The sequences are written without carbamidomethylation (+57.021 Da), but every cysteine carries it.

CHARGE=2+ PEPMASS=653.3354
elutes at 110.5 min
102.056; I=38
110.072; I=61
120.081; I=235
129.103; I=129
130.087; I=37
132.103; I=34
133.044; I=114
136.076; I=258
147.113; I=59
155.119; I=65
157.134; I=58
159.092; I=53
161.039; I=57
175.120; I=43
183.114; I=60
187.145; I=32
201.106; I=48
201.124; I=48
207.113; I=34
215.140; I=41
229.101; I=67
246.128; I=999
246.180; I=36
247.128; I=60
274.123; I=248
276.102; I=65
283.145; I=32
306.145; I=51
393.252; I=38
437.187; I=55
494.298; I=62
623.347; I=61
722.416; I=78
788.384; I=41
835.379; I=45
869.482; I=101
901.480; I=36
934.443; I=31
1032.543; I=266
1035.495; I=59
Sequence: CIYFVETFVK, probability 99%
Mods: only the fixed ones
Theoretical neutral mass: 1304.6475 Da
Precursor mass error: +6.7 ppm
Cleavages seen: 8 of 9
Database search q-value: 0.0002
Source protein: Lethal giant larvae homologue 2 domain-containing protein (NEMVEDRAFT_v1g85009, A7RKR7)
Residues: 711-720
Species: Nematostella vectensis
Measured neutral mass: 1304.656 Da
Residues whose order the peaks leave open: C1-I2
Fragment matches: 102.056 = immonium E, 120.081 = immonium F, 129.103 = y1-H2O, 130.087 = y1-NH3, 133.044 = a1, 136.076 = immonium Y, 147.113 = y1, 246.128 = a2, 246.180 = y2, 274.123 = b2, 393.252 = y3, 437.187 = b3, 494.298 = y4, 623.347 = y5, 722.416 = y6, 869.482 = y7, 1032.543 = y8

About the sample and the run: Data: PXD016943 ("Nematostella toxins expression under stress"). Sampled organism(s): Nematostella vectensis. Digest: trypsin. Measured on Q Exactive (HCD).